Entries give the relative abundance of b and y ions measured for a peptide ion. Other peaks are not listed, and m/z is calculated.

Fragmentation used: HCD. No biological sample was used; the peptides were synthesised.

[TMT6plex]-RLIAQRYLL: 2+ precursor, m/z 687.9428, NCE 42
132.102 / 13 (y1); 245.186 / 26 (y2); 342.242 / 13 (b4^2+); 386.271 / 68 (b1); 406.271 / 28 (b5^2+);
484.322 / 100 (b6^2+); 499.355 / 11 (b2); 564.350 / 15 (y4); 565.853 / 23 (b7^2+); 612.439 / 15 (b3);
622.395 / 28 (b8^2+); 683.477 / 32 (b4); 692.409 / 9 (y5); 763.446 / 45 (y6); 811.535 / 38 (b5);
876.530 / 47 (y7); 989.614 / 57 (y8)

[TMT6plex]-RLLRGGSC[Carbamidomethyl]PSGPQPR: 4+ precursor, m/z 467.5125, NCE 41
136.589 / 3 (y2^2+); 175.119 / 25 (y1); 193.639 / 6 (b1^2+); 249.145 / 21 (y4^2+); 256.852 / 3 (b4^3+);
272.172 / 69 (y2); 277.656 / 3 (y5^2+); 294.866 / 3 (b6^3+); 323.877 / 9 (b7^3+); 369.698 / 3 (y7^2+);
377.220 / 47 (b8^3+); 384.774 / 5 (b4^2+); 386.271 / 4 (b1); 400.230 / 30 (y3); 409.571 / 5 (b9^3+);
413.285 / 2 (b5^2+); 438.582 / 7 (b10^3+); 441.795 / 8 (b6^2+); 457.589 / 5 (b11^3+); 485.311 / 35 (b7^2+);
497.283 / 79 (y4); 554.305 / 100 (y5); 565.327 / 15 (b8^2+); 613.853 / 2 (b9^2+); 641.337 / 54 (y6);
657.369 / 7 (b10^2+); 685.880 / 13 (b11^2+); 738.389 / 17 (y7)

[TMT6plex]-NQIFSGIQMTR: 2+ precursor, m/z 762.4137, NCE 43
175.119 / 90 (y1); 276.167 / 11 (y2); 344.213 / 84 (b1); 407.207 / 15 (y3); 472.272 / 100 (b2);
585.356 / 62 (b3); 705.371 / 10 (y6); 732.424 / 25 (b4); 792.403 / 17 (y7); 819.456 / 28 (b5);
876.478 / 73 (b6); 939.472 / 37 (y8); 989.562 / 19 (b7); 1052.556 / 22 (y9); 1180.614 / 14 (y10)

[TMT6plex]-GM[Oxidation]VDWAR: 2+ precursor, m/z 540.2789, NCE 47
175.119 / 100 (y1); 246.156 / 12 (y2); 287.192 / 22 (b1); 432.235 / 100 (y3); 434.227 / 6 (b2);
533.295 / 2 (b3); 547.262 / 5 (y4); 646.331 / 7 (y5); 648.322 / 5 (b4)

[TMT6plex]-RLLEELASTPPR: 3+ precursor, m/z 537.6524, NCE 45
175.119 / 54 (y1); 185.116 / 6 (y3^2+); 193.639 / 30 (b1^2+); 250.181 / 8 (b2^2+); 272.172 / 19 (y2);
306.723 / 10 (b3^2+); 369.224 / 55 (y3); 371.245 / 42 (b4^2+); 386.271 / 12 (b1); 435.766 / 100 (b5^2+);
470.272 / 15 (y4); 492.308 / 47 (b6^2+); 499.355 / 5 (b2); 527.827 / 39 (b7^2+); 557.304 / 38 (y5);
571.343 / 15 (b8^2+); 612.439 / 5 (b3); 621.866 / 1 (b9^2+); 628.341 / 50 (y6); 741.482 / 21 (b4);
870.525 / 38 (b5); 983.609 / 9 (b6); 999.511 / 6 (y9); 1054.646 / 5 (b7); 1112.595 / 3 (y10);
1141.678 / 3 (b8); 1225.679 / 3 (y11)

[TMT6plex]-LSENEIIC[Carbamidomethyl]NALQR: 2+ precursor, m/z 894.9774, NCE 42
175.119 / 56 (y1); 303.178 / 11 (y2); 343.254 / 45 (b1); 416.262 / 10 (y3); 430.286 / 25 (b2);
487.299 / 13 (y4); 559.329 / 24 (b3); 601.342 / 10 (y5); 673.372 / 31 (b4); 761.372 / 11 (y6);
802.414 / 100 (b5); 874.456 / 11 (y7); 915.498 / 44 (b6); 987.540 / 13 (y8); 1028.583 / 17 (b7);
1116.583 / 5 (y9); 1188.613 / 3 (b8); 1230.626 / 8 (y10); 1302.656 / 3 (b9); 1359.669 / 3 (y11);
1373.693 / 2 (b10); 1446.701 / 10 (y12); 1614.836 / 4 (b12)

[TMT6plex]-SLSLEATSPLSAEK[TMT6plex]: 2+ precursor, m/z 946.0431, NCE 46
317.202 / 100 (b1); 376.276 / 61 (y1); 430.286 / 54 (b2); 505.318 / 13 (y2); 517.318 / 95 (b3);
576.355 / 9 (y3); 630.402 / 33 (b4); 663.387 / 14 (y4); 759.445 / 65 (b5); 776.472 / 3 (y5);
830.482 / 18 (b6); 873.524 / 10 (y6); 931.530 / 9 (b7); 960.556 / 2 (y7); 1018.562 / 3 (b8)

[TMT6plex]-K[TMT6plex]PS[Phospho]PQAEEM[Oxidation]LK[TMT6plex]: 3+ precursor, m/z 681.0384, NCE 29
294.218 / 100 (b1^2+); 342.744 / 2 (b2^2+); 376.276 / 39 (y1); 426.243 / 63 (b3^2+); 489.360 / 16 (y2);
538.799 / 31 (b5^2+); 574.318 / 21 (b6^2+); 587.428 / 46 (b1); 595.818 / 20 (y8^2+); 638.839 / 23 (b7^2+);
703.360 / 10 (b8^2+); 727.844 / 7 (y10^2+); 765.438 / 11 (y4); 776.878 / 3 (b9^2+); 833.420 / 2 (b10^2+);
894.480 / 15 (y5); 965.518 / 8 (y6); 1190.629 / 34 (y8); 1454.680 / 5 (y10)